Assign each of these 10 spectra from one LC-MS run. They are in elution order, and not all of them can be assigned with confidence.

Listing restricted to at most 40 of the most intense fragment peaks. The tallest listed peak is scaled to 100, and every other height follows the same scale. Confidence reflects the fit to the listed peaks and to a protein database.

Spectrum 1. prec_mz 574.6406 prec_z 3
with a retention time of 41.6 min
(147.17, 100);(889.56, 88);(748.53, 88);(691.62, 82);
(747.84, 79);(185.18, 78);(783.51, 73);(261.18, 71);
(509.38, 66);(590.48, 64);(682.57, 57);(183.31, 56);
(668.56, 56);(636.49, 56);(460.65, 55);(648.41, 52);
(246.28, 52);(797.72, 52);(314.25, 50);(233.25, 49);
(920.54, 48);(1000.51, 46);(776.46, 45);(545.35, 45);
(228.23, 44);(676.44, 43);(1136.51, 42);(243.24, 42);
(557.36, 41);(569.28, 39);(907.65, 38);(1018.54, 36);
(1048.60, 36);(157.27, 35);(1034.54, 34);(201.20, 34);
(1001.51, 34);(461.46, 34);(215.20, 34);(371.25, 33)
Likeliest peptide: KVLSN[Deamidated]MGAHFGGYLVK (85%)
PTMs: deamidation on N5; From protein: Troponin T, slow skeletal muscle (TNNT1, P13805)
Annotated peaks: 147.17 = y1, 691.62 = y13++, 747.84 = y14++, 783.51 = y7, 590.48 = y11++, 682.57 = b13++, 636.49 = y6, 246.28 = y2, 797.72 = y15++, 920.54 = y8, 228.23 = b2, 1048.60 = y10

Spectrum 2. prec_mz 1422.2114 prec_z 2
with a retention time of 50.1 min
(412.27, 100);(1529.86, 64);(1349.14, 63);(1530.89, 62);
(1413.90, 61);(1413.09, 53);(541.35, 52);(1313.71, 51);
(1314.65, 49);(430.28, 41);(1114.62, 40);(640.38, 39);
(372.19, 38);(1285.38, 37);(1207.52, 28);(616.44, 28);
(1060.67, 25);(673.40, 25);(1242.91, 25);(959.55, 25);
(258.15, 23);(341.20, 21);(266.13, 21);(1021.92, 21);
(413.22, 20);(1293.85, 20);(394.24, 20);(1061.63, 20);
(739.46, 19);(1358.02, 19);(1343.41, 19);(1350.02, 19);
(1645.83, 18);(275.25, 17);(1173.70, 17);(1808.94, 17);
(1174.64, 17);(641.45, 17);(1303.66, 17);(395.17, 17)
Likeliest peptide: SASLAWGKPHYDGGLEITGYVVEHQK selected as M+1 (90%); or SASLAWGKPHYDGGLEITGYVVEHQ[Deamidated]K (5%)
A deamidated peptide is hard to tell from a heavier isotope of the unmodified one.
PTMs: none; From protein: Titin (TTN, Q8WZ42)
Annotated peaks, assuming the first: 412.27 = y3, 1529.86 = y14, 1530.89 = y14 M+1, 1413.09 = prec-H2O++, 541.35 = y4, 1313.71 = b12, 1314.65 = b12 M+1, 430.28 = b5, 640.38 = y5, 616.44 = b6, 1060.67 = y9, 673.40 = b7, 1242.91 = y22++, 959.55 = y8, 258.15 = y2-NH3, 341.20 = b4-H2O, 1021.92 = y18++, 413.22 = y3 M+1, 394.24 = y3-H2O, 1061.63 = y9 M+1, 739.46 = y6, 275.25 = y2, 1173.70 = y10, 641.45 = y5 M+1

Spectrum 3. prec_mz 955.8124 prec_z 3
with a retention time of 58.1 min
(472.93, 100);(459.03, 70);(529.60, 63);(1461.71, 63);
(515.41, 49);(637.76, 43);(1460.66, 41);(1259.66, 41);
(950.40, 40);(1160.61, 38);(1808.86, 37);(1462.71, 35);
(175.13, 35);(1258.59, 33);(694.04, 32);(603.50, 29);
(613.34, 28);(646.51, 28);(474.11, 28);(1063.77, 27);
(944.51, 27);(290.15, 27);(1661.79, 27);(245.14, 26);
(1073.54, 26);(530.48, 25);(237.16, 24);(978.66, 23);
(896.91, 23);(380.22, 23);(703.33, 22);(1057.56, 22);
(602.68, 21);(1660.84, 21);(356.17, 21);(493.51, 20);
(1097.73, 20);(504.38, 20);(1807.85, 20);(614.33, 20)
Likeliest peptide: KRQEAPPHIFSISDNAYQFMLTDR selected as M+1 (75%); or KRQEAPPHIFSISDN[Deamidated]AYQFMLTDR (10%)
A deamidated peptide is hard to tell from a heavier isotope of the unmodified one.
Annotated peaks, assuming the first: 472.93 = b8++, 529.60 = b9++, 1460.66 = y12, 175.13 = y1, 1258.59 = y10, 694.04 = b12-H2O++, 613.34 = b5, 646.51 = b11++, 944.51 = b8, 290.15 = y2, 1661.79 = y14 M+1, 1073.54 = y8, 896.91 = b16++, 703.33 = b12++, 1057.56 = b9, 602.68 = b10++, 1660.84 = y14, 356.17 = b6++, 504.38 = y4, 1807.85 = y15

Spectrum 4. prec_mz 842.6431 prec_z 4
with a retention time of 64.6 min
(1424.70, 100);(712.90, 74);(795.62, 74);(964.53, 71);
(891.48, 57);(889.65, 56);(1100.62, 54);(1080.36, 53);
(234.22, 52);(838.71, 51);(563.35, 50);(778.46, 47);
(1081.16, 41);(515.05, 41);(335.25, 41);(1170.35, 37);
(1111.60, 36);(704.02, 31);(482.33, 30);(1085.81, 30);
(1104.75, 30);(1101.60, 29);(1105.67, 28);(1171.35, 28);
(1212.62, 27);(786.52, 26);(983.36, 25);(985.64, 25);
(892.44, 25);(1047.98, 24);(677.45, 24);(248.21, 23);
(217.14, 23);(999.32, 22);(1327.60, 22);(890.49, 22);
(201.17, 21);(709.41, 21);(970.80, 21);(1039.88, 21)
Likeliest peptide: KPFGNSLFHMEDGEPYC[Carbamidomethyl]EKDYINLFSTK selected as M+1 (85%)
PTMs: carbamidomethylation on C17; From protein: LIM domain-binding protein 3 (LDB3, O75112)
Annotated peaks: 795.62 = b14++, 891.48 = b8, 889.65 = y14++, 1100.62 = y9, 1080.36 = y27+++, 563.35 = b15+++, 515.05 = b9++, 335.25 = y3, 1170.35 = y19++, 482.33 = y4, 1104.75 = y18++, 1101.60 = y9 M+1, 786.52 = b14-H2O++, 985.64 = y8, 892.44 = b8 M+1, 1047.98 = y26+++, 248.21 = y2, 709.41 = y6, 1039.88 = y17++

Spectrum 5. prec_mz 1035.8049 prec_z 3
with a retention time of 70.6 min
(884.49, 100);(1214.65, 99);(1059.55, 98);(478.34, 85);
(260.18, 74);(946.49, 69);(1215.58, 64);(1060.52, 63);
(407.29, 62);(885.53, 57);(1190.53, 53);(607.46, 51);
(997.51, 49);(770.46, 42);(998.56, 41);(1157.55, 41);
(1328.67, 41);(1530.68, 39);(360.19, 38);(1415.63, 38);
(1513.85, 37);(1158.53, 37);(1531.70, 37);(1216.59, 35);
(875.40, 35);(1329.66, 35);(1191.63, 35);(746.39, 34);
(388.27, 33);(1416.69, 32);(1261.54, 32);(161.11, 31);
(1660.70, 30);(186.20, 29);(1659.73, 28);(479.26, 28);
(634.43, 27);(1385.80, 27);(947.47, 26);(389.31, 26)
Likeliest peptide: no peptide assigned

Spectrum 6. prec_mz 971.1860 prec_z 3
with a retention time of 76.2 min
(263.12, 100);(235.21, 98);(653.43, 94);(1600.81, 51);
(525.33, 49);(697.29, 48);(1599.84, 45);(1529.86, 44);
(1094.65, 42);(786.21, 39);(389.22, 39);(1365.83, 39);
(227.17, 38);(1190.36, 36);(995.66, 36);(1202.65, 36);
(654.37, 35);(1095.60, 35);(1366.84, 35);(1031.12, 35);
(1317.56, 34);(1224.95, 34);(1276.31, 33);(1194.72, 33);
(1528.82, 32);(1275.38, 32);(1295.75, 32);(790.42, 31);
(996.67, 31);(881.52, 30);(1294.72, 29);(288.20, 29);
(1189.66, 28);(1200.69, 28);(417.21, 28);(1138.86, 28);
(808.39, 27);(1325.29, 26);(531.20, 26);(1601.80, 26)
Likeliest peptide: YVVTATNTAGSFVAYATVNVLDKPGPVR selected as M+1 (65%); or YVVTATN[Deamidated]TAGSFVAYATVNVLDKPGPVR (10%); or YVVTATNTAGSFVAYATVN[Deamidated]VLDKPGPVR (10%)
From protein: Titin (TTN, Q8WZ42)
Annotated peaks, assuming the first: 263.12 = b2, 235.21 = a2, 653.43 = y6, 1600.81 = y15 M+1, 525.33 = y5, 1599.84 = y15, 1094.65 = y10, 1365.83 = y13, 995.66 = y19++, 654.37 = y6 M+1, 1095.60 = y10 M+1, 1366.84 = y13 M+1, 1031.12 = y20++, 1224.95 = y24++, 1528.82 = y14, 1275.38 = y25++, 881.52 = y8, 1294.72 = y12, 1138.86 = y22++

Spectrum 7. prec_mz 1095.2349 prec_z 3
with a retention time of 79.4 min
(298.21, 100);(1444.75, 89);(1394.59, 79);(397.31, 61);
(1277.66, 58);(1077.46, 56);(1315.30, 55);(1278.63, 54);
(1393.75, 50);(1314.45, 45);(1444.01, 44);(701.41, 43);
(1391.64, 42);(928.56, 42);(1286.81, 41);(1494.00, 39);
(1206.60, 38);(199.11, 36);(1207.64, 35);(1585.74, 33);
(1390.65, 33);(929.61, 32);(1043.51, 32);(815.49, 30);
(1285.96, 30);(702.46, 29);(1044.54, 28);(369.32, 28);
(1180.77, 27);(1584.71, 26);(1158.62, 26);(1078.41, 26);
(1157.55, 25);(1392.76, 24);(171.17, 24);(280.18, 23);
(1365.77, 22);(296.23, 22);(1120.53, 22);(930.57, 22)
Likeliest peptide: TPVVTGTGPNFSLGELQGHLAYDLNPASTGLR selected as M+1 (65%); or TPVVTGTGPNFSLGELQ[Deamidated]GHLAYDLNPASTGLR (15%)
Annotated peaks, assuming the first: 298.21 = b3, 397.31 = b4, 1277.66 = y12, 1278.63 = y12 M+1, 1314.45 = y25++, 1444.01 = y28++, 701.41 = y7, 928.56 = y9, 1206.60 = y11, 199.11 = b2, 1207.64 = y11 M+1, 1390.65 = y13, 1043.51 = y10, 815.49 = y8, 1285.96 = y24++, 369.32 = a4, 1584.71 = y15, 1158.62 = b12, 171.17 = a2, 280.18 = b3-H2O, 1120.53 = b22++

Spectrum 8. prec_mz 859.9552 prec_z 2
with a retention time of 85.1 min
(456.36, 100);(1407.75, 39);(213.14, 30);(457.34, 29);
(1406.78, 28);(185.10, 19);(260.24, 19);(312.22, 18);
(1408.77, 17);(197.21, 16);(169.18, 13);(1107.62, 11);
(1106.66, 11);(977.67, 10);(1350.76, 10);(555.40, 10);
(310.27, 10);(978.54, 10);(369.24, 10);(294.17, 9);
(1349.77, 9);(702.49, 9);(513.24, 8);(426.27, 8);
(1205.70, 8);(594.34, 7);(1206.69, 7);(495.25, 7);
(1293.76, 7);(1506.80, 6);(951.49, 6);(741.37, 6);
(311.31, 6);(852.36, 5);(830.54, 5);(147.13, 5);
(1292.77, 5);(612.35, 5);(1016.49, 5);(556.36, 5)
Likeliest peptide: DPVGGSVEFQ[Deamidated]FVPVLK (45%); or DPVGGSVEFQFVPVLK selected as M+1 (45%)
A deamidated peptide is hard to tell from a heavier isotope of the unmodified one.
Annotated peaks, assuming the first: 456.36 = y4, 1407.75 = y13, 213.14 = b2, 457.34 = y4 M+1, 185.10 = a2, 260.24 = y2, 312.22 = b3, 1408.77 = y13 M+1, 1107.62 = y9, 1350.76 = y12, 555.40 = y5, 369.24 = b4, 294.17 = b3-H2O, 702.49 = y6, 513.24 = b6, 426.27 = b5, 594.34 = b7-H2O, 495.25 = b6-H2O, 1293.76 = y11, 1506.80 = y14, 741.37 = b8, 147.13 = y1, 612.35 = b7, 556.36 = y5 M+1

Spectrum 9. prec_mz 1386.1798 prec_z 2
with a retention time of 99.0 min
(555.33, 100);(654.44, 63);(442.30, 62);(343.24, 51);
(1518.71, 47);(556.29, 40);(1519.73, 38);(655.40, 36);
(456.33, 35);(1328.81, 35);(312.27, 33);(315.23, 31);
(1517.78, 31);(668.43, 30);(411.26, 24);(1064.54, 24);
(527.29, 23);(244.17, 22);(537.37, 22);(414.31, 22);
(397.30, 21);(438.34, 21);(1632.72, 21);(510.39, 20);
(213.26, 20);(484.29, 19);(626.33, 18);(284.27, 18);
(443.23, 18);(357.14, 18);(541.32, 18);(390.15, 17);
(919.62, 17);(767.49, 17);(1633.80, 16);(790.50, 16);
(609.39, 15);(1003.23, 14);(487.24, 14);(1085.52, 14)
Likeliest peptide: AGDVVLVIPFQNPEEQ[Deamidated]DEGWLMGVK (55%); or AGDVVLVIPFQN[Deamidated]PEEQDEGWLMGVK (20%)
The fragments leave the site open.
Annotated peaks, assuming the first: 555.33 = b6, 654.44 = b7, 442.30 = b5, 343.24 = b4, 1518.71 = y13, 556.29 = b6 M+1, 1519.73 = y13 M+1, 315.23 = a4, 527.29 = a6, 244.17 = b3, 537.37 = b6-H2O, 414.31 = a5, 1632.72 = y14, 626.33 = a7, 443.23 = b5 M+1, 919.62 = y8, 767.49 = b8, 1633.80 = y14 M+1, 790.50 = y7, 1003.23 = y17++

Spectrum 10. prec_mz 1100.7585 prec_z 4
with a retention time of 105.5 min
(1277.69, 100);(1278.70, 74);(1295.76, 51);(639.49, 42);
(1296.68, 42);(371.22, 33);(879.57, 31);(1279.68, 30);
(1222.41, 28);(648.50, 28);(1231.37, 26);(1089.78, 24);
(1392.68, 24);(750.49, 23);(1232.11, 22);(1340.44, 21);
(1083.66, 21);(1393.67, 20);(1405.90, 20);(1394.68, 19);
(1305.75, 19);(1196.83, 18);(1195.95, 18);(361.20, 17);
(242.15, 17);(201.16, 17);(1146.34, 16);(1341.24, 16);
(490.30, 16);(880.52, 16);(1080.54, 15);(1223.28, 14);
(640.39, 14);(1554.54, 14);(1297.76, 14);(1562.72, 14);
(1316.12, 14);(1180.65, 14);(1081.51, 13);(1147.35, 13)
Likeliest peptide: none found

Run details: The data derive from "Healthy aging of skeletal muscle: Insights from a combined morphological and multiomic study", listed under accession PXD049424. The sample under study is from Homo sapiens. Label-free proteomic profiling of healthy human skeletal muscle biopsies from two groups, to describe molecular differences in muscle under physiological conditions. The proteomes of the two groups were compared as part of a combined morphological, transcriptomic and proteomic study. Proteins were proteolysed with trypsin. Mass spectrometer: Orbitrap Fusion Lumos. Fragmentation method: HCD. The fragment scans are low resolution (about ±0.5 m/z).